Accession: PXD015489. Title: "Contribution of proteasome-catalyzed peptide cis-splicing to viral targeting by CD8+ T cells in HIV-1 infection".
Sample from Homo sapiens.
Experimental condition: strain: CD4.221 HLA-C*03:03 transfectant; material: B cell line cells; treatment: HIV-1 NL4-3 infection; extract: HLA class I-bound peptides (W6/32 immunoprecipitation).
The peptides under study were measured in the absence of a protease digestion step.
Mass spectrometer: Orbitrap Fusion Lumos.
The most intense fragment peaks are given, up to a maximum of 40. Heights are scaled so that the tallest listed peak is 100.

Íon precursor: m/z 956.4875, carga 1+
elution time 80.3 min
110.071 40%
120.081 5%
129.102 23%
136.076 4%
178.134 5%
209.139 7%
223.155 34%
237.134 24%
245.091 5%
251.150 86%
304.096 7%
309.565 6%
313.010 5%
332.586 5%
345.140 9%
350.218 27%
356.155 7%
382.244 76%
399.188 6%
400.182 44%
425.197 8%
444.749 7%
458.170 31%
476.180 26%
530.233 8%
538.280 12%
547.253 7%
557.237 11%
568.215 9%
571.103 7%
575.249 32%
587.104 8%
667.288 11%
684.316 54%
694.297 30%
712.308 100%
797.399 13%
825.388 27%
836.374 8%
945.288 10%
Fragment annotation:
* 382.244 = y3 +HLL
* 345.140 = b4
* 476.180 = b5 +M
* 575.249 = b6 +V
* 712.308 = b7 +H
* 825.388 = b8 +L
* 458.170 = b5-H2O
* 557.237 = b6-H2O
* 694.297 = b7-H2O
* 547.253 = a6
* 684.316 = a7
* 797.399 = a8
* 209.139 = int(VH-CO)
* 223.155 = int(HL-CO)
* 237.134 = int(VH)
* 251.150 = int(HL)
* 304.096 = int(DGM)
* 350.218 = int(VHL)
* 425.197 = int(GMVH)
* 110.071 = imm. H
Rank 1: TADGMVHLL [almost certain, 99%]
PTMs: none; Molecular formula: C41H69N11O13S; Precursor error: +0.5 ppm; Bond coverage: 5 of 8; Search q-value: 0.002; Protein: Acyl-coenzyme A diphosphatase NUDT19 (NUDT19, A8MXV4); Taxon: Homo sapiens